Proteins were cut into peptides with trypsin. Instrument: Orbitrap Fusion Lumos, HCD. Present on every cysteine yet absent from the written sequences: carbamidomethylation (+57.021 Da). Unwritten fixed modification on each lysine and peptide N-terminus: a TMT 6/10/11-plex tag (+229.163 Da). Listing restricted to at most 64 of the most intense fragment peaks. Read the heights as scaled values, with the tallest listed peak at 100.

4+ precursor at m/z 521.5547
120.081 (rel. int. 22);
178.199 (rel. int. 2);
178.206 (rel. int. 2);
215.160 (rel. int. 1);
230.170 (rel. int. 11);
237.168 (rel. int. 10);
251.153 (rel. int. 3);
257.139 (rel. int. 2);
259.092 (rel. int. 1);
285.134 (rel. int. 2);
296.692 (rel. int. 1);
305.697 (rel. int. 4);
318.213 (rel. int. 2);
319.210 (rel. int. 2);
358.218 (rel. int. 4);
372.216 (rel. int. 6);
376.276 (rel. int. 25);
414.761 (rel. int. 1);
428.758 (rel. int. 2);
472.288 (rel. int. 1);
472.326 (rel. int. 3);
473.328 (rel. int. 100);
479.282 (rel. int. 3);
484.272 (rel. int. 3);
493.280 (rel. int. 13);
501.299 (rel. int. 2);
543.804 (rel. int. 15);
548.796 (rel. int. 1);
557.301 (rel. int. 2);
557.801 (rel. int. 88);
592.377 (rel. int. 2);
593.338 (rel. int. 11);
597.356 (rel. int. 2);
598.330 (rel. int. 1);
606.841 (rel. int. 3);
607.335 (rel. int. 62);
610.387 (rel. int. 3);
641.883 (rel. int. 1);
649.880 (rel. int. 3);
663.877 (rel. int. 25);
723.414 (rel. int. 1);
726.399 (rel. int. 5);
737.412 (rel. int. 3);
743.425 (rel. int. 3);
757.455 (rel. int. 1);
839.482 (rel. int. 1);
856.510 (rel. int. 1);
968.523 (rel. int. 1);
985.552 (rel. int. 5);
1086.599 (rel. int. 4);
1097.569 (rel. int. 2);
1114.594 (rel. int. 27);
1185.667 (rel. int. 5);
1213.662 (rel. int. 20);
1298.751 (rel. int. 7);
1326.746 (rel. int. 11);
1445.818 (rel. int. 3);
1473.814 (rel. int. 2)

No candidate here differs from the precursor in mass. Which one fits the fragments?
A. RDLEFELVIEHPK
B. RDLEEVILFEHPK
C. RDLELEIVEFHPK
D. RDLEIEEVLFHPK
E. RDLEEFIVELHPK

Option D. Ion matches (b and y): 12 for A, 11 for B, 18 for C, 22 for D and 11 for E.

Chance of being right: 99%
Matched peaks: 376.28 (y1), 473.33 (y2), 237.17 (y2²⁺), 610.39 (y3), 305.70 (y3²⁺), 757.46 (y4), 501.30 (b2), 251.15 (b2²⁺), 743.43 (b4), 372.22 (b4²⁺), 856.51 (b5), 428.76 (b5²⁺), 985.55 (b6), 493.28 (b6²⁺), 1114.59 (b7), 557.80 (b7²⁺), 1213.66 (b8), 607.34 (b8²⁺), 1326.75 (b9), 663.88 (b9²⁺), 1473.81 (b10), 737.41 (b10²⁺), 592.38 (y3-H2O), 484.27 (b2-NH3), 597.36 (b3-NH3), 726.40 (b4-NH3), 839.48 (b5-NH3), 968.52 (b6-NH3), 1097.57 (b7-NH3), 548.80 (b7-H2O²⁺), 598.33 (b8-H2O²⁺), 1086.60 (a7), 1185.67 (a8), 1298.75 (a9), 1445.82 (a10), 257.14 (FH-CO internal), 259.09 (EE internal), 285.13 (FH internal), 120.08 (imm F), 230.17 (tag ion)